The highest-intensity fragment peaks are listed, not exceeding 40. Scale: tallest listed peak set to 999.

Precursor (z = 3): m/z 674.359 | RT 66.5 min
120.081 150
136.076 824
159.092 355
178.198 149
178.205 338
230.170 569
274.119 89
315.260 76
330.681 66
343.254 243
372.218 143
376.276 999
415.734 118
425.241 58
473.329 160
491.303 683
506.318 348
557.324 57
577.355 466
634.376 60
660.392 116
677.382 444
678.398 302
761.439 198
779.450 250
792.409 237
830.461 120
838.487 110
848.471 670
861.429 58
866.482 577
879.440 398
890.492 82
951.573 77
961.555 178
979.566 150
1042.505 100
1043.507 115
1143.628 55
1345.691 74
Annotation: y1 376.28, y2 491.30, y3 677.38, y4 792.41, y5 879.44, y6 1042.51, b1 343.25, b2 506.32, b3 577.36, b4 678.40, b5 779.45, b6 866.48, b7 979.57, y3-17^2+ 330.68, y5-18 861.43, b4-18 660.39, b5-18 761.44, b6-18 848.47, b7-18 961.56, a1 315.26, a6 838.49, a7 951.57, imm Y 136.08, imm W 159.09, whole tag 230.17, y6 13C 1043.51
Top hit: [TMT6plex]-LYATTSLYSDWDK[TMT6plex] [very high]
PTMs: a TMT 6/10/11-plex tag on the N-terminus and a TMT 6/10/11-plex tag on K13
Elemental formula: C88[13C]8H143N17[15N]2O28
Monoisotopic mass: 2020.0559 Da
Explained intensity: 84%
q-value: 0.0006

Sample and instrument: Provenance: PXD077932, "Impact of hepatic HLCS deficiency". Origin (species): Mus musculus. The sample: run type: fraction series; material: liver; genotype: Hlcs floxed; time: 24 h fasted; tmt mix: eGFP-injected control and iCre-injected Hlcs liver knockout; fraction: 9. Digestion enzyme: trypsin. Instrument: Orbitrap Fusion Lumos; fragmentation: HCD.